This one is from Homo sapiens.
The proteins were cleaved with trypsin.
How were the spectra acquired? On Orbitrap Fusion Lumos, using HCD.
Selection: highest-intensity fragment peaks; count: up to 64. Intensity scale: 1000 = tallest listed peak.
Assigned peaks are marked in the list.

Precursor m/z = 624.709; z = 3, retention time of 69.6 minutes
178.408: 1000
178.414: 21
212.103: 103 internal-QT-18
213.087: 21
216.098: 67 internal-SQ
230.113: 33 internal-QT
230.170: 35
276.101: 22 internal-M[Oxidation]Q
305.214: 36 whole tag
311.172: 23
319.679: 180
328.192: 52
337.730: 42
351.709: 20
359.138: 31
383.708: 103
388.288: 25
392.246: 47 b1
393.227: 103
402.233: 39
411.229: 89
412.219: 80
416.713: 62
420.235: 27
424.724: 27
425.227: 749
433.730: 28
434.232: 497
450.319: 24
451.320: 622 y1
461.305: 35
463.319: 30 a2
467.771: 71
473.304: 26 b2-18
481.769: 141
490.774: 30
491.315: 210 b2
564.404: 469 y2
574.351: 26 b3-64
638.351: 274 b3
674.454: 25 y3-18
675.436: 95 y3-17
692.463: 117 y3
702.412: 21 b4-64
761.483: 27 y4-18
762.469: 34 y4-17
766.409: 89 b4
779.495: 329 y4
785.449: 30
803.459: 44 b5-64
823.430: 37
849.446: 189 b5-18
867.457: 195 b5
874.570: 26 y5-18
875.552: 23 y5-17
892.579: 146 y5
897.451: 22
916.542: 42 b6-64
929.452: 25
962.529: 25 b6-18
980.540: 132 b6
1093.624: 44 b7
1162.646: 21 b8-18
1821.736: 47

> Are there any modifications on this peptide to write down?
Yes, report a TMTpro tag on the N-terminus, oxidation on M3 and a TMTpro tag on K11.

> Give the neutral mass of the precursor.
First m/z − 1.00728, then × 3: 1871.105 Da.

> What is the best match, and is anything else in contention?
[TMTpro]-SVM[Oxidation]QTLLSQLK[TMTpro]
Chance of being right: 99%
Other possibilities: nothing close

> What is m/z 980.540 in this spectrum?
That peak, m/z 980.540, is b6: the first 6 residues (SVMQTL), charge 1+.